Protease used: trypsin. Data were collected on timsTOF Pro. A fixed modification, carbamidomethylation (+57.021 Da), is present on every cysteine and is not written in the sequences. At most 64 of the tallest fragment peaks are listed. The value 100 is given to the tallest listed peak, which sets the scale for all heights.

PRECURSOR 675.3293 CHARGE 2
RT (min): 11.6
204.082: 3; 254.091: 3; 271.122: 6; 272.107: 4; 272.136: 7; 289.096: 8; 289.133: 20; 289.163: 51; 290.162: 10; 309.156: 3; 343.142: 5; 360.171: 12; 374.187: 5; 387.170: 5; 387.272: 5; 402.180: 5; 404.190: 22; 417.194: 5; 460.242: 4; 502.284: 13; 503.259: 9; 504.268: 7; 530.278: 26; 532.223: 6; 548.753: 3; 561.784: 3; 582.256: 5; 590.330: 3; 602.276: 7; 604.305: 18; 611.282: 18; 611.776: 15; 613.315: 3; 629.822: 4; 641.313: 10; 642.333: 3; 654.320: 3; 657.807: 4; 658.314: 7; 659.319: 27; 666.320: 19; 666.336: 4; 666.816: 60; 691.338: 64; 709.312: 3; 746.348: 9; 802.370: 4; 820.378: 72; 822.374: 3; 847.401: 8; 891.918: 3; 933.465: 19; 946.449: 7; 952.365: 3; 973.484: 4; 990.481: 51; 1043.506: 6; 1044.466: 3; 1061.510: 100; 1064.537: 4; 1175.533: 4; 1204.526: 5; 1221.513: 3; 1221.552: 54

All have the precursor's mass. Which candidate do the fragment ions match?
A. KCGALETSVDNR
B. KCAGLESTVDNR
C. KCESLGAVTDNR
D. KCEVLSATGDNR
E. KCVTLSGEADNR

(B)

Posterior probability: 99%
Peak assignments:
271.122 → b2-H2O
272.107 → b2-NH3
272.136 → y2-NH3
289.096 → CAG internal
289.133 → b2
289.163 → y2
343.142 → b3-NH3
360.171 → b3
402.180 → y7-NH3++
404.190 → y3
417.194 → b4
502.284 → a5
503.259 → y4
530.278 → b5
602.276 → y11-H2O++
604.305 → y5
611.282 → y11++
641.313 → b6-H2O
659.319 → b6
666.320 → parent-H2O++
666.816 → parent-NH3++
691.338 → y6
746.348 → b7
802.370 → y7-H2O
820.378 → y7
847.401 → b8
933.465 → y8
990.481 → y9
1043.506 → y10-H2O
1044.466 → b10-NH3
1175.533 → b11
1204.526 → y11-NH3
1221.552 → y11